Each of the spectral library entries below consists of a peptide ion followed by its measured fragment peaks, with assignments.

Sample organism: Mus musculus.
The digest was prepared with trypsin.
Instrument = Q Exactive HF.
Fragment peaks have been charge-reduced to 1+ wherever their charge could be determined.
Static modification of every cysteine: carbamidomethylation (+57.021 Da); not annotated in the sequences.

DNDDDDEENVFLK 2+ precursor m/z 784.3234
<pre>
115.021 [8]
120.080 [12] = immonium F
129.101 [15] = y_1-H2O
130.085 [13] = y_1-NH3
136.075 [7]
147.112 [27] = y_1
160.041 [22]
176.019 [20]
178.052 [100]
179.036 [7]
185.054 [25]
192.015 [8]
194.029 [7]
200.388 [6]
210.024 [74]
213.050 [12] = b_2-NH3
217.745 [6]
223.142 [8]
230.076 [22] = b_2
233.163 [8]
239.183 [7]
241.153 [17]
245.425 [6]
258.109 [8]
260.040 [12]
260.195 [18] = y_2
328.075 [11] = b_3-NH3
345.101 [7] = b_3
407.263 [30] = y_3
413.981 [6]
443.101 [7] = b_4-NH3
469.126 [9]
550.301 [6]
749.409 [8] = y_6
878.430 [10]
1253.159 [7]
1308.527 [8]
</pre>
Estimated probability: 99%

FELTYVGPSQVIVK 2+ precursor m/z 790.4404
<pre>
110.070 [20]
120.080 [78] = immonium F
129.101 [24] = y_1-H2O
130.085 [27] = y_1-NH3
133.041 [8]
136.075 [69] = immonium Y
147.076 [10]
147.111 [14] = y_1
159.113 [11]
160.042 [13]
173.127 [9]
178.052 [55]
187.143 [47] = internal LT-CO
197.128 [13] = internal LT-H2O
210.024 [32]
215.138 [24] = internal LT
217.135 [8]
235.143 [9]
237.123 [10] = internal TY-CO
246.181 [9] = y_2
249.122 [64] = a_2
265.117 [14] = internal TY
277.117 [100] = b_2
285.154 [9]
313.149 [17] = internal PSQ
326.172 [11]
359.264 [10] = y_3
360.191 [9]
390.199 [9] = b_3
458.331 [9] = y_4
469.237 [11]
491.244 [10] = b_4
565.300 [12]
582.326 [11]
681.385 [10]
770.476 [12] = y_7
827.496 [78] = y_8
926.559 [35] = y_9
1089.649 [13] = y_10
1190.681 [9] = y_11
</pre>
Estimated probability: 99%

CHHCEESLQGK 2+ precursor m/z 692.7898
<pre>
101.071 [8] = immonium Q
110.071 [45] = immonium H
117.877 [4]
124.086 [8]
129.065 [4]
129.102 [22] = y_1-H2O
130.085 [6] = y_1-NH3
136.061 [100]
147.113 [7] = y_1
152.056 [37]
157.279 [5]
175.118 [8]
186.124 [5] = y_2-H2O
204.134 [28] = y_2
207.086 [10]
253.074 [8]
270.102 [8] = a_2
281.070 [16]
298.095 [43] = b_2
301.140 [7]
302.143 [8]
314.181 [7] = y_3-H2O
315.164 [15] = y_3-NH3
330.057 [6]
348.069 [29]
413.266 [21]
417.142 [10] = b_3-H2O
435.156 [10] = b_3
470.653 [8] = b_7++
471.548 [5]
542.065 [24]
607.200 [6]
629.349 [7]
643.218 [6]
675.319 [6]
922.273 [6]
922.288 [11] = b_7-H2O
1087.461 [14]
1087.473 [21] = y_9
1100.540 [6]
</pre>
Estimated probability: 99%

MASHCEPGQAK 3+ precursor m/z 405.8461
<pre>
84.044 [23] = immonium E-H2O
84.081 [62] = immonium K-NH3
86.096 [11]
101.071 [18] = immonium Q
102.055 [17] = immonium E
104.053 [97] = immonium M
110.071 [100] = immonium H
120.080 [8]
129.102 [71] = y_1-H2O
130.068 [12]
130.086 [29] = y_1-NH3
133.043 [11] = immonium C(cam)
136.075 [38]
147.112 [40] = y_1
156.077 [10]
157.097 [10]
175.089 [18] = a_2
175.119 [14]
179.001 [9]
197.012 [14]
218.149 [19] = y_2
225.098 [30] = internal SH
235.143 [10]
250.644 [11] = y_5++
256.106 [9]
260.113 [15]
278.124 [12] = internal ASH-H2O
283.139 [30] = internal PGQ
296.134 [10] = internal ASH
325.682 [8]
326.185 [12]
354.176 [16] = internal PGQA
403.229 [11] = y_4
500.282 [73] = y_5
547.263 [12]
566.255 [9]
647.304 [9]
789.351 [17] = y_7
926.410 [42] = y_8
1013.438 [10] = y_9
</pre>
Estimated probability: 99%